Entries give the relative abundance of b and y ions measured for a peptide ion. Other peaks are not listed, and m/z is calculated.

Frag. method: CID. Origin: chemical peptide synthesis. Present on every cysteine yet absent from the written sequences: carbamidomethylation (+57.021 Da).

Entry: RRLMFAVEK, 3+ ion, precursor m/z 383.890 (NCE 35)
    m=147.11 i=11 (y1)
    m=157.11 i=1 (b2++)
    m=188.12 i=1 (y3++)
    m=213.65 i=1 (b3++)
    m=276.16 i=1 (y2)
    m=279.17 i=1 (b4++)
    m=297.17 i=1 (y5++)
    m=313.21 i=1 (b2)
    m=352.70 i=2 (b5++)
    m=362.69 i=2 (y6++)
    m=375.22 i=6 (y3)
    m=388.22 i=6 (b6++)
    m=419.23 i=1 (y7++)
    m=426.29 i=1 (b3)
    m=437.76 i=41 (b7++)
    m=446.26 i=3 (y4)
    m=497.28 i=1 (y8++)
    m=502.28 i=100 (b8++)
    m=557.33 i=1 (b4)
    m=593.33 i=2 (y5)
    m=704.40 i=1 (b5)
    m=724.37 i=1 (y6)
    m=775.44 i=1 (b6)
    m=837.45 i=1 (y7)
    m=874.51 i=1 (b7)

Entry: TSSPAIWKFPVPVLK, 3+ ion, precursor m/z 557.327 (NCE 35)
    m=189.09 i=9 (b2)
    m=260.20 i=1 (y2)
    m=276.12 i=1 (b3)
    m=326.72 i=3 (y6++)
    m=359.27 i=1 (y3)
    m=400.26 i=7 (y7++)
    m=444.21 i=1 (b5)
    m=456.32 i=3 (y4)
    m=509.77 i=4 (b9++)
    m=557.29 i=1 (b6)
    m=557.34 i=1 (y9++)
    m=613.89 i=8 (y10++)
    m=649.41 i=2 (y11++)
    m=652.44 i=11 (y6)
    m=697.93 i=46 (y12++)
    m=741.45 i=100 (y13++)
    m=743.37 i=4 (b7)
    m=784.96 i=25 (y14++)
    m=799.51 i=6 (y7)
    m=871.47 i=1 (b8)
    m=927.60 i=1 (y8)
    m=1018.54 i=1 (b9)
    m=1113.68 i=1 (y9)

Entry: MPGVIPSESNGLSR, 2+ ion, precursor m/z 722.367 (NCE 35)
    m=229.10 i=1 (b2)
    m=262.15 i=1 (y2)
    m=286.12 i=2 (b3)
    m=375.24 i=1 (y3)
    m=385.19 i=9 (b4)
    m=425.21 i=1 (y8++)
    m=432.26 i=1 (y4)
    m=473.73 i=3 (y9++)
    m=498.27 i=23 (b5)
    m=530.28 i=4 (y10++)
    m=546.30 i=1 (y5)
    m=595.33 i=3 (b6)
    m=608.32 i=1 (y12++)
    m=633.33 i=3 (y6)
    m=656.85 i=11 (y13++)
    m=682.36 i=7 (b7)
    m=762.37 i=1 (y7)
    m=811.40 i=2 (b8)
    m=849.41 i=3 (y8)
    m=898.43 i=1 (b9)
    m=946.46 i=100 (y9)
    m=1012.48 i=1 (b10)
    m=1059.54 i=24 (y10)
    m=1069.50 i=1 (b11)
    m=1158.61 i=2 (y11)
    m=1182.58 i=1 (b12)
    m=1215.63 i=4 (y12)
    m=1269.61 i=2 (b13)
    m=1312.69 i=1 (y13)

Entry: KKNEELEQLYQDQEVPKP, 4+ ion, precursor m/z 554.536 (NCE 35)
    m=167.43 i=1 (b4+++)
    m=171.11 i=4 (y3++)
    m=186.12 i=1 (b3++)
    m=220.65 i=3 (y4++)
    m=244.17 i=17 (y2)
    m=248.14 i=1 (b6+++)
    m=250.65 i=2 (b4++)
    m=257.20 i=2 (b2)
    m=285.17 i=4 (y5++)
    m=291.16 i=1 (b7+++)
    m=315.17 i=4 (b5++)
    m=333.84 i=2 (b8+++)
    m=341.22 i=64 (y3)
    m=371.24 i=13 (b3)
    m=371.54 i=13 (b9+++)
    m=406.71 i=9 (y7++)
    m=436.23 i=12 (b7++)
    m=440.29 i=42 (y4)
    m=468.58 i=41 (b11+++)
    m=470.74 i=17 (y8++)
    m=500.26 i=41 (b8++)
    m=500.28 i=41 (b4)
    m=549.61 i=1 (b13+++)
    m=556.80 i=2 (b9++)
    m=569.33 i=44 (y5)
    m=592.62 i=92 (b14+++)
    m=629.33 i=10 (b5)
    m=638.33 i=82 (b10++)
    m=657.99 i=18 (b16+++)
    m=672.84 i=25 (y11++)
    m=696.35 i=48 (y17+++)
    m=697.39 i=31 (y6)
    m=700.69 i=90 (b17+++)
    m=702.36 i=100 (b11++)
    m=737.36 i=7 (y12++)
    m=742.41 i=19 (b6)
    m=759.88 i=30 (b12++)
    m=793.91 i=34 (y13++)
    m=812.41 i=20 (y7)
    m=823.90 i=19 (b13++)
    m=858.43 i=1 (y14++)
    m=871.45 i=7 (b7)
    m=888.43 i=96 (b14++)
    m=937.96 i=68 (b15++)
    m=940.47 i=8 (y8)
    m=986.49 i=2 (b16++)
    m=999.51 i=1 (b8)
    m=1050.53 i=1 (b17++)
    m=1112.59 i=1 (b9)
    m=1518.74 i=1 (b12)

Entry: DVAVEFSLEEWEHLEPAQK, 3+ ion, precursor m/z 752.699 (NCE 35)
    m=215.10 i=3 (b2)
    m=275.17 i=1 (y2)
    m=286.14 i=21 (b3)
    m=343.20 i=1 (y6++)
    m=346.21 i=1 (y3)
    m=385.21 i=20 (b4)
    m=443.26 i=9 (y4)
    m=476.25 i=3 (y8++)
    m=514.25 i=12 (b5)
    m=572.30 i=4 (y5)
    m=633.81 i=9 (y10++)
    m=661.32 i=17 (b6)
    m=685.39 i=12 (y6)
    m=698.33 i=37 (y11++)
    m=786.35 i=5 (b13++)
    m=798.39 i=54 (y13++)
    m=822.45 i=2 (y7)
    m=842.90 i=1 (b14++)
    m=861.44 i=6 (b8)
    m=907.42 i=9 (b15++)
    m=951.49 i=2 (y8)
    m=955.94 i=2 (b16++)
    m=985.98 i=100 (y16++)
    m=990.48 i=4 (b9)
    m=991.46 i=2 (b17++)
    m=1055.49 i=3 (b18++)
    m=1071.03 i=1 (y18++)
    m=1119.52 i=3 (b10)
    m=1137.57 i=1 (y9)
    m=1266.61 i=1 (y10)
    m=1305.60 i=1 (b11)
    m=1434.64 i=1 (b12)

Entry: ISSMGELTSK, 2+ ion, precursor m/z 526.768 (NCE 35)
    m=201.12 i=21 (b2)
    m=234.14 i=5 (y2)
    m=288.16 i=4 (b3)
    m=289.16 i=1 (y5++)
    m=335.19 i=6 (y3)
    m=383.19 i=1 (y7++)
    m=419.20 i=7 (b4)
    m=426.71 i=13 (y8++)
    m=448.28 i=11 (y4)
    m=470.23 i=7 (y9++)
    m=476.22 i=1 (b5)
    m=577.32 i=6 (y5)
    m=605.26 i=3 (b6)
    m=634.34 i=39 (y6)
    m=718.34 i=4 (b7)
    m=765.38 i=19 (y7)
    m=819.39 i=2 (b8)
    m=852.41 i=100 (y8)
    m=906.42 i=2 (b9)
    m=939.45 i=25 (y9)

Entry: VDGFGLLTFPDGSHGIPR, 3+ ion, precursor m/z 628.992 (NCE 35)
    m=215.10 i=4 (b2)
    m=272.12 i=9 (b3)
    m=272.17 i=9 (y2)
    m=290.17 i=2 (y5++)
    m=333.69 i=1 (y6++)
    m=362.20 i=7 (y7++)
    m=385.26 i=2 (y3)
    m=419.19 i=6 (b4)
    m=442.28 i=3 (y4)
    m=468.24 i=34 (y9++)
    m=476.21 i=2 (b5)
    m=541.77 i=53 (y10++)
    m=579.34 i=2 (y5)
    m=589.30 i=17 (b6)
    m=592.30 i=96 (y11++)
    m=648.84 i=100 (y12++)
    m=666.37 i=1 (y6)
    m=702.38 i=13 (b7)
    m=705.38 i=20 (y13++)
    m=722.35 i=1 (b14++)
    m=723.39 i=3 (y7)
    m=733.89 i=77 (y14++)
    m=750.86 i=1 (b15++)
    m=803.43 i=5 (b8)
    m=807.40 i=10 (b16++)
    m=807.43 i=10 (y15++)
    m=835.94 i=28 (y16++)
    m=838.42 i=1 (y8)
    m=893.45 i=18 (y17++)
    m=935.47 i=8 (y9)
    m=950.50 i=3 (b9)
    m=1082.54 i=2 (y10)
    m=1162.58 i=2 (b11)
    m=1183.59 i=1 (y11)
    m=1296.67 i=1 (y12)

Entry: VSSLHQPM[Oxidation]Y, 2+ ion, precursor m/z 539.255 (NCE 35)
    m=182.08 i=7 (y1)
    m=187.11 i=9 (b2)
    m=274.14 i=1 (b3)
    m=329.12 i=7 (y2)
    m=346.15 i=1 (y5++)
    m=375.20 i=1 (b7++)
    m=387.22 i=2 (b4)
    m=402.69 i=12 (y6++)
    m=426.17 i=46 (y3)
    m=446.21 i=25 (y7++)
    m=448.72 i=100 (b8++)
    m=489.72 i=16 (y8++)
    m=524.28 i=15 (b5)
    m=554.23 i=6 (y4)
    m=652.34 i=35 (b6)
    m=691.29 i=13 (y5)
    m=749.39 i=5 (b7)
    m=804.37 i=4 (y6)
    m=891.40 i=34 (y7)
    m=896.43 i=16 (b8)
    m=978.43 i=7 (y8)

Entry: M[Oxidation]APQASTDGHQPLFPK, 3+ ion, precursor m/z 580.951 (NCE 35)
    m=219.08 i=6 (b2)
    m=244.17 i=1 (y2)
    m=301.19 i=1 (y5++)
    m=316.13 i=1 (b3)
    m=365.22 i=1 (y6++)
    m=391.23 i=1 (y3)
    m=444.19 i=1 (b4)
    m=462.26 i=3 (y8++)
    m=506.71 i=1 (b10++)
    m=515.23 i=1 (b5)
    m=570.74 i=3 (b11++)
    m=601.37 i=2 (y5)
    m=602.26 i=1 (b6)
    m=613.81 i=3 (y11++)
    m=619.27 i=1 (b12++)
    m=649.33 i=3 (y12++)
    m=675.81 i=1 (b13++)
    m=703.31 i=1 (b7)
    m=713.36 i=2 (y13++)
    m=729.43 i=1 (y6)
    m=749.34 i=2 (b14++)
    m=761.89 i=100 (y14++)
    m=797.40 i=3 (y15++)
    m=818.33 i=1 (b8)
    m=866.49 i=1 (y7)
    m=875.36 i=1 (b9)
    m=923.51 i=1 (y8)
    m=1012.42 i=1 (b10)
    m=1038.54 i=1 (y9)
    m=1140.47 i=1 (b11)
    m=1226.62 i=1 (y11)
    m=1297.65 i=1 (y12)

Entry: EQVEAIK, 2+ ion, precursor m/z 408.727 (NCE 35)
    m=147.11 i=42 (y1)
    m=230.64 i=1 (y4++)
    m=258.11 i=3 (b2)
    m=260.20 i=31 (y2)
    m=280.18 i=2 (y5++)
    m=331.23 i=78 (y3)
    m=344.21 i=1 (y6++)
    m=357.18 i=1 (b3)
    m=460.28 i=100 (y4)
    m=486.22 i=1 (b4)
    m=557.26 i=1 (b5)
    m=559.34 i=56 (y5)
    m=670.34 i=1 (b6)
    m=687.40 i=1 (y6)

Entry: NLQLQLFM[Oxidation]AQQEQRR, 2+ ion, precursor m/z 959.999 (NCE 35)
    m=331.22 i=3 (y2)
    m=356.19 i=52 (b3)
    m=458.24 i=2 (y7++)
    m=459.28 i=100 (y3)
    m=469.28 i=58 (b4)
    m=531.76 i=10 (y8++)
    m=588.32 i=8 (y4)
    m=597.34 i=35 (b5)
    m=605.29 i=4 (y9++)
    m=661.84 i=8 (y10++)
    m=710.42 i=83 (b6)
    m=716.38 i=74 (y5)
    m=725.86 i=20 (y11++)
    m=782.41 i=26 (y12++)
    m=844.44 i=15 (y6)
    m=846.44 i=26 (y13++)
    m=857.49 i=69 (b7)
    m=902.98 i=30 (y14++)
    m=915.48 i=54 (y7)
    m=1004.52 i=13 (b8)
    m=1062.51 i=12 (y8)
    m=1075.56 i=13 (b9)
    m=1203.62 i=12 (b10)
    m=1209.58 i=12 (y9)
    m=1322.66 i=6 (y10)
    m=1331.68 i=11 (b11)
    m=1450.72 i=3 (y11)
    m=1460.72 i=26 (b12)
    m=1563.81 i=1 (y12)
    m=1588.78 i=4 (b13)
    m=1691.86 i=1 (y13)
    m=1744.88 i=32 (b14)

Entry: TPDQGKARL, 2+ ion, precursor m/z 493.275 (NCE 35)
    m=199.11 i=8 (b2)
    m=244.17 i=6 (y4++)
    m=272.68 i=1 (y5++)
    m=288.20 i=4 (y2)
    m=314.13 i=15 (b3)
    m=314.16 i=15 (b6++)
    m=336.71 i=17 (y6++)
    m=349.68 i=3 (b7++)
    m=359.24 i=14 (y3)
    m=394.22 i=100 (y7++)
    m=427.73 i=33 (b8++)
    m=442.75 i=67 (y8++)
    m=487.34 i=9 (y4)
    m=499.21 i=1 (b5)
    m=544.36 i=35 (y5)
    m=627.31 i=3 (b6)
    m=672.42 i=35 (y6)
    m=698.35 i=1 (b7)
    m=787.44 i=16 (y7)
    m=854.45 i=1 (b8)

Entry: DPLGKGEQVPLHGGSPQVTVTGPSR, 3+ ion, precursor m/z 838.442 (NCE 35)
    m=256.15 i=1 (b5++)
    m=259.14 i=1 (y5++)
    m=262.15 i=1 (y2)
    m=326.17 i=5 (b3)
    m=349.18 i=1 (b7++)
    m=359.20 i=2 (y7++)
    m=359.20 i=2 (y3)
    m=383.19 i=6 (b4)
    m=413.21 i=1 (b8++)
    m=416.23 i=7 (y4)
    m=472.76 i=1 (y9++)
    m=511.27 i=6 (b10++)
    m=511.29 i=6 (b5)
    m=517.27 i=13 (y5)
    m=521.29 i=11 (y10++)
    m=564.80 i=4 (y11++)
    m=567.81 i=1 (b11++)
    m=568.31 i=2 (b6)
    m=593.31 i=1 (y12++)
    m=616.34 i=7 (y6)
    m=621.83 i=2 (y13++)
    m=636.34 i=13 (b12++)
    m=664.85 i=5 (b13++)
    m=690.35 i=50 (y14++)
    m=693.36 i=4 (b14++)
    m=697.35 i=5 (b7)
    m=717.39 i=21 (y7)
    m=736.88 i=26 (b15++)
    m=746.90 i=2 (y15++)
    m=785.40 i=1 (b16++)
    m=795.42 i=59 (y16++)
    m=816.46 i=13 (y8)
    m=825.41 i=3 (b8)
    m=849.43 i=2 (b17++)
    m=898.97 i=9 (b18++)
    m=908.99 i=6 (y18++)
    m=924.48 i=25 (b9)
    m=944.52 i=6 (y9)
    m=949.49 i=4 (b19++)
    m=973.51 i=10 (y19++)
    m=999.03 i=3 (b20++)
    m=1002.02 i=100 (y20++)
    m=1021.53 i=2 (b10)
    m=1041.57 i=62 (y10)
    m=1049.55 i=5 (b21++)
    m=1066.07 i=17 (y21++)
    m=1078.06 i=1 (b22++)
    m=1094.58 i=67 (y22++)
    m=1126.59 i=1 (b23++)
    m=1128.60 i=10 (y11)
    m=1134.62 i=14 (b11)
    m=1151.12 i=9 (y23++)
    m=1170.10 i=1 (b24++)
    m=1185.62 i=16 (y12)
    m=1199.65 i=1 (y24++)
    m=1242.64 i=48 (y13)
    m=1271.67 i=2 (b12)
    m=1328.70 i=1 (b13)
    m=1379.70 i=6 (y14)
    m=1385.72 i=1 (b14)
    m=1472.75 i=2 (b15)
    m=1492.79 i=1 (y15)
    m=1569.80 i=1 (b16)
    m=1589.84 i=6 (y16)
    m=1688.91 i=1 (y17)

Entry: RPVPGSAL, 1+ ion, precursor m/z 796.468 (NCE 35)
    m=254.16 i=14 (b2)
    m=290.17 i=1 (y3)
    m=347.19 i=1 (y4)
    m=353.23 i=10 (b3)
    m=444.25 i=100 (y5)
    m=507.30 i=5 (b5)
    m=543.31 i=8 (y6)
    m=594.34 i=11 (b6)
    m=640.37 i=15 (y7)
    m=665.37 i=44 (b7)